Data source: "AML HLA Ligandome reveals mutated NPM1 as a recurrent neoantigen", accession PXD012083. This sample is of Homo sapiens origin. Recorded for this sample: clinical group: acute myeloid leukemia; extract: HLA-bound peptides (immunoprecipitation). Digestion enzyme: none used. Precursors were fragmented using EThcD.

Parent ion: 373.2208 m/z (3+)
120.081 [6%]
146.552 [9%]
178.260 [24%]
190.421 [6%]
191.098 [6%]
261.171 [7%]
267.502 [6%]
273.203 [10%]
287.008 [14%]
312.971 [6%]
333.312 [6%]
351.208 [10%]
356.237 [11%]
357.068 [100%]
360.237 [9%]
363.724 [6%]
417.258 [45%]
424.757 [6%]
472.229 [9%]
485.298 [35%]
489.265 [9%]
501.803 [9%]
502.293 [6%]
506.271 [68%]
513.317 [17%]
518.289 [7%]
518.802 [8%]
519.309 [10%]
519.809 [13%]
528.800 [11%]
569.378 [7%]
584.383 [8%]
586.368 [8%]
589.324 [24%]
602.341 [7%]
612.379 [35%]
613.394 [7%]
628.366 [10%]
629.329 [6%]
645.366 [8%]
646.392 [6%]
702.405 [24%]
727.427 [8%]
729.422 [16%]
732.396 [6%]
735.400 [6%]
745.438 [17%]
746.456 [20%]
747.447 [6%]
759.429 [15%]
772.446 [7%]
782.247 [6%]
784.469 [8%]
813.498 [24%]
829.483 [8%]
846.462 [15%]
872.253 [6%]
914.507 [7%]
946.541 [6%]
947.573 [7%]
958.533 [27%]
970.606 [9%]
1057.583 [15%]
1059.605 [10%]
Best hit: RVSGLVPSRF
Confidence: 0.99
Molecular formula: C50H84N16O13
Theoretical neutral mass: 1116.6404 Da
Precursor error: +0.2 ppm
Share of listed intensity explained: 39%
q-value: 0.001
Protein match: Transmembrane protein 107 (TMEM107, Q6UX40)
Organism: Homo sapiens
Observed mass: 1116.641 Da
Assigned peaks: 120.081: b2-NH3(2+) | 273.203: c2 | 351.208: y6-NH3(2+) | 360.237: c3 | 417.258: c4 | 485.298: c9(2+) | 506.271: y4 | 513.317: b5 | 589.324: z5 | 612.379: b6 | 702.405: z6 | 759.429: z7 | 813.498: c8 | 846.462: z8 | 946.541: z9+H